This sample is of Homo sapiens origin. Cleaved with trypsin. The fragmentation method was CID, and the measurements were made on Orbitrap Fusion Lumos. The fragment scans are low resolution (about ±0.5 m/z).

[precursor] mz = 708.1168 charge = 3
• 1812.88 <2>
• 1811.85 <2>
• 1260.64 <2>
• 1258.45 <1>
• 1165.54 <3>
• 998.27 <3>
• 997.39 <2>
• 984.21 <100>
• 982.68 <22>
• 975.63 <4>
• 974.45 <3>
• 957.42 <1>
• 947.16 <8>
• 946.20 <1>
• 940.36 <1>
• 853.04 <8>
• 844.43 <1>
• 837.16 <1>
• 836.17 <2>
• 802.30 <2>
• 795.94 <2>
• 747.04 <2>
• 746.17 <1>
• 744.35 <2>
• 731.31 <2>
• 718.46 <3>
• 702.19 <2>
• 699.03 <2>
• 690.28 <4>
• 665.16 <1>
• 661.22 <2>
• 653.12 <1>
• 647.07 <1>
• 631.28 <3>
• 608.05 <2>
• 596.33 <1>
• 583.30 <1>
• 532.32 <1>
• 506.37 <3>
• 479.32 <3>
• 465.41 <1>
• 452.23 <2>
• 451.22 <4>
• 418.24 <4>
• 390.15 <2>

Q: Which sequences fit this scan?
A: [TMTpro]-LNVLGRPGPPVGPIK[TMTpro]
Estimated probability: 99%
Other contenders: none found

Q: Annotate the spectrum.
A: 451.22 [y1 +K[TMTpro]]; 718.46 [y4 +GPI]; 506.37 [y7(2+) +PPV]; 1165.54 [y9 +PG]; 690.28 [y11(2+) +GR]; 853.04 [y14(2+) +NVL]; 418.24 [b1 +[TMTpro]-L]; 631.28 [b3 +NV]; 744.35 [b4 +L]; 479.32 [b6(2+) +GR]; 731.31 [b12(2+)]; 702.19 [prec-18(3+)]; 452.23 [y1 isotope]

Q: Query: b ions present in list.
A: b1, b3, b4, b6 and b12.

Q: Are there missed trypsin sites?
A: No, none.

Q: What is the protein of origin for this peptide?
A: Titin (TTN, Q8WZ42), residues 17138 to 17152.

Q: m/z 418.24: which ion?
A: That peak, m/z 418.24, is b1: the first residue (L), charge 1+.